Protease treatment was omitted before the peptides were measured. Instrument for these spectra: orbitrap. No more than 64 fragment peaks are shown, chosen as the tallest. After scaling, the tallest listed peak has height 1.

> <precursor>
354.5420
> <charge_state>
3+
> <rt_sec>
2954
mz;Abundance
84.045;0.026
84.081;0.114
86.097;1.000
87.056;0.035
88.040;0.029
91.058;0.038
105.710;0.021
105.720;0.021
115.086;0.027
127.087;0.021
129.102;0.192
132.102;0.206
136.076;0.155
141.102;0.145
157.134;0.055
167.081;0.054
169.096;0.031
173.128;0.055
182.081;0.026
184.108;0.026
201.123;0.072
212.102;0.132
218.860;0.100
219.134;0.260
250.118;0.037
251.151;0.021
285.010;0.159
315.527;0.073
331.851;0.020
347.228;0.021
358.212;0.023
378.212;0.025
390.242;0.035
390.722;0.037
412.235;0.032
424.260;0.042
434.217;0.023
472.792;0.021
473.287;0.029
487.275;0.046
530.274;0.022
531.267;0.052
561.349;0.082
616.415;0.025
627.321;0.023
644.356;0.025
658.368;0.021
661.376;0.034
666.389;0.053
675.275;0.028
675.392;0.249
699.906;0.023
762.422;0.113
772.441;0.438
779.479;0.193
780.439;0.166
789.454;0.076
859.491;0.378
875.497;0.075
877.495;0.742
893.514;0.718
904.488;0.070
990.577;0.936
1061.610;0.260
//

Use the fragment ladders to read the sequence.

Precursor neutral mass is 1060.604 Da (m/z 354.5420, charge state 3+).

y series from the C-terminal end, starting value H2O + H+ (19.018):
y1 132.102: +113.084 = L/I
y2 219.134: +87.032 = S
y3 347.228: +128.094 = K
y5 616.415: +269.187 = a gap, perhaps L/I + R
y6 779.479: +163.064 = Y
y7 893.514: +114.035 = N
y8 990.577: +97.063 = P
From the final y ion to the full peptide (MH+): 71.03 = A

So far the sequence reads APNY[269.187 Da]KSL, with masses in place of the unread parts. L is written for L/I.

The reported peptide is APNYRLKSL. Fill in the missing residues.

269.187 = RL (calculated 269.185)
The peptide's calculated mass is 1060.603 Da.

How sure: 0.99
Assignments:
84.081: imm(K-NH3)
86.097: imm(L/I)
87.056: imm(N)
132.102: y1
136.076: imm(Y)
141.102: a2
169.096: b2
184.108: int(PN-CO)
201.123: y2-H2O
212.102: int(PN)
219.134: y2
347.228: y3
390.242: y6 2+
434.217: int(NYR)
487.275: y8-NH3 2+
531.267: int(PNYR)
561.349: int(YRLK)
616.415: y5
644.356: int(PNYRL)
772.441: int(PNYRLK)
779.479: y6
875.497: y7-H2O
893.514: y7
990.577: y8
1061.610: prec